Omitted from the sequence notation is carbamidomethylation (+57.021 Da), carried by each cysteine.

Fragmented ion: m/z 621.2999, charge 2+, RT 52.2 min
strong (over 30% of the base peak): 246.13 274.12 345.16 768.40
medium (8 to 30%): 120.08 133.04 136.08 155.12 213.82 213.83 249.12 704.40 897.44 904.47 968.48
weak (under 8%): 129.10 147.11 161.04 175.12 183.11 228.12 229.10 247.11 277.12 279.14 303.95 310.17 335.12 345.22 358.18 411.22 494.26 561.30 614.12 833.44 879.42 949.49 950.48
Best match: CLAEPLM(ox)TYK - very strong
PTMs: oxidation on M7; Molecular formula: C54H88N12O17S2; Error: +1.7 ppm; Bond coverage: 6 of 9; Observed mass: 1240.585 Da; Stretches of unproven order: C1-L2, P5-M7
Annotation: y1-H2O (129.10), a1 (133.04), imm Y (136.08), y1 (147.11), a2 (246.13), b2 (274.12), y2 (310.17), b3 (345.16), internal PLM(ox) (358.18), y3 (411.22), y4-CH4SO (494.26), y6-CH4SO (704.40), y6 (768.40), y7-CH4SO (833.44), y7-H2O (879.42), y7 (897.44), y8-CH4SO (904.47), y8 (968.48)

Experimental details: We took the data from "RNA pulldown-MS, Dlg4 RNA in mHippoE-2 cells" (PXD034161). Origin (species): Mus musculus. The sample: strain: mHippoE-2; material: hippocampal cell line lysate; extract: RNA pulldown, streptavidin-agarose, biotin elution. Digested with trypsin. Mass spectrometer: Q Exactive HF.